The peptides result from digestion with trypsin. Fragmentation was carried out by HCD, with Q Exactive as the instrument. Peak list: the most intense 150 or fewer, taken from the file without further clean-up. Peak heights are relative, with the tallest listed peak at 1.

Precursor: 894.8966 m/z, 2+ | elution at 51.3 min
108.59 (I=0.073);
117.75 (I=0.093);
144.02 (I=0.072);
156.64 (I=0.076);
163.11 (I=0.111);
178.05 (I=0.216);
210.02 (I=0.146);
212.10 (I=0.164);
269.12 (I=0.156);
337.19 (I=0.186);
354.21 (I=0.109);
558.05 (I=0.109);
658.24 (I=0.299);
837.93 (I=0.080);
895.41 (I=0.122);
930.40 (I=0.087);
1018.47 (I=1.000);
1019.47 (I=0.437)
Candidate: [Gln->pyro-Glu]-QDYPNGIPEC[Carbamidomethyl]GTDALR - 0.60
Measured neutral mass: 1787.779 Da
Assigned peaks: [(1018.47, "y9"), (1019.47, "y9 M+1"), (658.24, "b6"), (212.10, "int(PN)"), (269.12, "int(PNG)")]